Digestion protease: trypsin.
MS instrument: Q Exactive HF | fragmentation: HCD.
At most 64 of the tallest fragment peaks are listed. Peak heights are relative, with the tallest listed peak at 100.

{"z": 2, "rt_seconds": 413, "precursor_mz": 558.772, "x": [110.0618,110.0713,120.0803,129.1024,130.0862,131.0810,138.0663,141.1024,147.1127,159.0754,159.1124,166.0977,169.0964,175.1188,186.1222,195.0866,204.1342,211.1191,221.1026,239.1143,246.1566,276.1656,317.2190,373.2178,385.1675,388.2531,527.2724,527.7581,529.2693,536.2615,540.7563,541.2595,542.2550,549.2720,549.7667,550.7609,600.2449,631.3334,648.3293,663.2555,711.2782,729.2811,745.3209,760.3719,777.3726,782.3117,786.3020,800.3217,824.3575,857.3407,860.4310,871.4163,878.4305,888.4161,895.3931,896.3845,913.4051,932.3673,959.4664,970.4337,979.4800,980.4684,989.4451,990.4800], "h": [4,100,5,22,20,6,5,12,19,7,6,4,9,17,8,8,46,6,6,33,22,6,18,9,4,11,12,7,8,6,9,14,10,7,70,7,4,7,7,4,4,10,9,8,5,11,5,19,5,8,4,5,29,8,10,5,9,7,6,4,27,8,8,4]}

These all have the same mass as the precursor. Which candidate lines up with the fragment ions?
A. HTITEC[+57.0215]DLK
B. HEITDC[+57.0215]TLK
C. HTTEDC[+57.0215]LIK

Result: C, HTTEDC[+57.0215]LIK.

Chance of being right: 0.99
Fragment ions:
mz,ion
110.0713,imm(H)
129.1024,y1-H2O
130.0862,y1-NH3
147.1127,y1
211.1191,a2
221.1026,b2-H2O
239.1143,b2
549.7667,parent-H2O^2
648.3293,y5
777.3726,y6
857.3407,b7
860.4310,y7-H2O
878.4305,y7
970.4337,b8
979.4800,y8